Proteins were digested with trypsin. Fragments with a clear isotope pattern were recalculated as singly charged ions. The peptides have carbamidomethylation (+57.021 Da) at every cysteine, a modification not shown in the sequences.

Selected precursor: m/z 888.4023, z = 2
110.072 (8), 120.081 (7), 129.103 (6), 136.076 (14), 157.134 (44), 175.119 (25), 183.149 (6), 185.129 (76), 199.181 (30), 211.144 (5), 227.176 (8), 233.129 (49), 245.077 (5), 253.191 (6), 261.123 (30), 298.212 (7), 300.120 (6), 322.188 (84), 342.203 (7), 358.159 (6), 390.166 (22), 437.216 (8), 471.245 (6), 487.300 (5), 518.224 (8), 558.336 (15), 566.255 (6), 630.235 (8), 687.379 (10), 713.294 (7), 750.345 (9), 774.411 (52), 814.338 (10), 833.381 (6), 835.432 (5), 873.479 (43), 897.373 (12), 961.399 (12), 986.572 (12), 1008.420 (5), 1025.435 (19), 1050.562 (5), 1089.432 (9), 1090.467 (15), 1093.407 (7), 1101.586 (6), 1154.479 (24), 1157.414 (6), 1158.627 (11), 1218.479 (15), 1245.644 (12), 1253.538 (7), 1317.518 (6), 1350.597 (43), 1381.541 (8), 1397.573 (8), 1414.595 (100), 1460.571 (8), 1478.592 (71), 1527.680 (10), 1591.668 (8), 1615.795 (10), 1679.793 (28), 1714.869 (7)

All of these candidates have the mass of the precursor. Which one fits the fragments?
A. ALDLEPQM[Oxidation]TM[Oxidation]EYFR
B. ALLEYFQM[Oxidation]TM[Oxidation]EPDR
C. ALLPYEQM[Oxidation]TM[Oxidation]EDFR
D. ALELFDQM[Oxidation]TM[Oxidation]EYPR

C
b and y ions matched in the spectrum: 4 for A, 5 for B, 15 for C and 3 for D.

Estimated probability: 99%
Annotation:
* 120.081 = Imm-F
* 136.076 = Imm-Y
* 157.134 = a2
* 175.119 = y1
* 185.129 = b2
* 298.212 = b3
* 322.188 = y2
* 390.166 = int PYE
* 437.216 = y3
* 518.224 = int PYEQ
* 558.336 = b5
* 566.255 = y4
* 687.379 = b6
* 713.294 = y5
* 750.345 = y6-64
* 814.338 = y6
* 897.373 = y7-64
* 1025.435 = y8-64
* 1089.432 = y8
* 1154.479 = y9-64
* 1218.479 = y9
* 1381.541 = y10
* 1414.595 = y11-64
* 1460.571 = y11-18
* 1478.592 = y11
* 1527.680 = y12-64
* 1591.668 = y12